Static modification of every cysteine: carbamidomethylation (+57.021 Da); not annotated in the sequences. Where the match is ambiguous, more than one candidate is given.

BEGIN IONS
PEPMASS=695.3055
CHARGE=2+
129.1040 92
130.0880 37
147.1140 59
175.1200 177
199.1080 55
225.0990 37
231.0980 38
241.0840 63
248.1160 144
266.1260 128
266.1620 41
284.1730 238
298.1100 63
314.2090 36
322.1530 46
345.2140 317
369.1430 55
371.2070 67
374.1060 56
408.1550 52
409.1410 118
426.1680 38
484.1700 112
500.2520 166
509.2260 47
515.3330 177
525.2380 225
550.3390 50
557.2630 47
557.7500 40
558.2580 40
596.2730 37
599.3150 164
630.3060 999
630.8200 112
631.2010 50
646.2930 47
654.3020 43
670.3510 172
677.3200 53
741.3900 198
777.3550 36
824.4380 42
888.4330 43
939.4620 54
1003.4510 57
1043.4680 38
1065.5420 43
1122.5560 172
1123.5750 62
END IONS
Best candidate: EEQDM[+15.9949]AAVESHK
Conf.: 99%
Modified residues: oxidation on M5 | Chemical formula: C55H88N16O24S | Calculated monoisotopic mass: 1388.5878 Da | Explained intensity: 34% | Neutral mass: 1388.596 Da
Peak labels: 129.1040: y1-H2O, 130.0880: y1-NH3, 147.1140: y1, 231.0980: a2, 241.0840: b2-H2O, 266.1620: y2-H2O, 284.1730: y2, 369.1430: b3-H2O, 371.2070: y3, 484.1700: b4-H2O, 500.2520: y4, 557.2630: y10-H2O^2, 557.7500: y10-NH3^2, 599.3150: y5, 631.2010: b5-H2O, 670.3510: y6, 741.3900: y7, 888.4330: y8, 939.4620: y9-CH4SO, 1003.4510: y9

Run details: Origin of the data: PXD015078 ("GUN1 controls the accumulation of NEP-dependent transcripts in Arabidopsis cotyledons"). The sample material stems from Arabidopsis thaliana. Conditions of this sample: strain: Col-0; genotype: wild type; material: seedlings (cotyledons); treatment: lincomycin; time: 6 days after sowing; extract: soluble protein fraction. Enzyme used for proteolysis: trypsin. Measured on Q Exactive.